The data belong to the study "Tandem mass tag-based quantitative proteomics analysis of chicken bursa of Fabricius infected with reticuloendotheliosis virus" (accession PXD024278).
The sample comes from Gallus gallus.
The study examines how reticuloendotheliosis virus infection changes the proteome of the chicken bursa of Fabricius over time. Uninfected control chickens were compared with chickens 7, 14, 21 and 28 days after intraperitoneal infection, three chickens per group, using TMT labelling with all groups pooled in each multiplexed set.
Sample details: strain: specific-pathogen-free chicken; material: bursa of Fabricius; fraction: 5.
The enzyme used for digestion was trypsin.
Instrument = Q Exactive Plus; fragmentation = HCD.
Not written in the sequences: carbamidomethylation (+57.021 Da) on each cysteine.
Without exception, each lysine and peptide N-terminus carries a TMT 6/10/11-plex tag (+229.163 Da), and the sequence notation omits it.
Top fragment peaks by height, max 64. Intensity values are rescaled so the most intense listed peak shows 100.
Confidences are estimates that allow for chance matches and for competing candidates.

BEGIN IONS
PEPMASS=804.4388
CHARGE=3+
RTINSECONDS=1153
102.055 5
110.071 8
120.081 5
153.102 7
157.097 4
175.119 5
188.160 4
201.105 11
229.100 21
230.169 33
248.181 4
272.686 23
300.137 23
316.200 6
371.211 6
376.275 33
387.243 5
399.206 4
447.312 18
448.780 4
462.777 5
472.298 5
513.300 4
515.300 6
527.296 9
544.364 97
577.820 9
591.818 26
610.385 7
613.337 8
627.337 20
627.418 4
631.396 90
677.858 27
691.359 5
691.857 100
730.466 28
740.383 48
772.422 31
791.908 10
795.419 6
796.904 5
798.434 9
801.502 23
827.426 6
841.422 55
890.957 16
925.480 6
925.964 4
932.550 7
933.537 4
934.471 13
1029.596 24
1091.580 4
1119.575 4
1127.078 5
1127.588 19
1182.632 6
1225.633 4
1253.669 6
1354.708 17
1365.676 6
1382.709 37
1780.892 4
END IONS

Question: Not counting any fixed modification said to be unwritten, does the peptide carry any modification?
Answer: Negative.

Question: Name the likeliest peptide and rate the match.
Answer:
- GALRPAEEEAEPMAVSPAK (99%)

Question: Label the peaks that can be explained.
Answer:
ion	m/z
imm E	102.055
internal PM-CO	201.105
internal PM	229.100
tag ion	230.169
y3++	272.686
internal PMA	300.137
y4++	316.200
y1	376.275
internal PMAV	399.206
y2	447.312
b7++	462.777
y8++	515.300
b8++	527.296
y3	544.364
b9++	591.818
b4-NH3	610.385
b10++	627.337
b4	627.418
y4	631.396
b11++	691.857
y5	730.466
b12++	740.383
b13-H2O++	796.904
precursor-H2O+++	798.434
y6	801.502
b14++	841.422
b15++	890.957
b16-NH3++	925.964
y7	932.550
b16++	934.471
y8	1029.596
b9	1182.632
b10	1253.669
a11	1354.708
b11-NH3	1365.676
b11	1382.709
b15	1780.892

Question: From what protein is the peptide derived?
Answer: Spen family transcriptional repressor (A0A8V0YYC6), residues 2147 to 2165; the same sequence is also encoded elsewhere (other genes: 2).

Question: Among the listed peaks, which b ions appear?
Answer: b4, b7, b8, b9, b10, b11, b12, b14, b15 and b16.

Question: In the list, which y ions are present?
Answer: y1, y2, y3, y4, y5, y6, y7 and y8.

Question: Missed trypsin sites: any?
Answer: No missed sites.